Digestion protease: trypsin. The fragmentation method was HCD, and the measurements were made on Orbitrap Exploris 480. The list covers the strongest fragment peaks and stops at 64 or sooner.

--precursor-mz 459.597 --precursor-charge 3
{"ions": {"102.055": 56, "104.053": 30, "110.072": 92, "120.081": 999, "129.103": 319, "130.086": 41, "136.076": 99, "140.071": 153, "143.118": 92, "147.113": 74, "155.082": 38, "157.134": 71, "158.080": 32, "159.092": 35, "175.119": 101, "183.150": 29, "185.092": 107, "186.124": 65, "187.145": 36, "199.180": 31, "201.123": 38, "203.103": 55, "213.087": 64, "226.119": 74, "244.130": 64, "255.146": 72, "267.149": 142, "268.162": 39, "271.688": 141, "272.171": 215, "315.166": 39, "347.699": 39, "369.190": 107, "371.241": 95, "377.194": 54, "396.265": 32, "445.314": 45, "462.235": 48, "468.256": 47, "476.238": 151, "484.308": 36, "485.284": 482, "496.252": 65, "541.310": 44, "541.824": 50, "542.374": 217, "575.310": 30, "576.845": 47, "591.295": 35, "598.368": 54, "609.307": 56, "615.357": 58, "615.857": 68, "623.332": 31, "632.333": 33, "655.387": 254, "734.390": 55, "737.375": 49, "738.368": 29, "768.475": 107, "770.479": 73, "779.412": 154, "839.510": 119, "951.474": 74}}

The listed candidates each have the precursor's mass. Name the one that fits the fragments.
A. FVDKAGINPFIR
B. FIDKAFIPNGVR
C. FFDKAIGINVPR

C; FFDKAIGINVPR. b and y ion matches: 2 for A, 4 for B and 14 for C.

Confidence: 0.99
Assignments:
ion	m/z
y(1)	175.119
y(2)	272.171
y(3)	371.241
y(3)^2+	186.124
y(4)	485.284
y(5)	598.368
y(6)	655.387
y(7)	768.475
y(8)	839.510
y(9)^2+	484.308
y(10)^2+	541.824
y(11)^2+	615.357
b(5)	609.307
b(7)	779.412
y(2)-17	255.146
y(4)-17	468.256
b(5)-18	591.295
a(2)	267.149
internal DK	244.130
internal DKA	315.166
internal FDKA	462.235
F immonium	120.081
y(11)^2+ 13C	615.857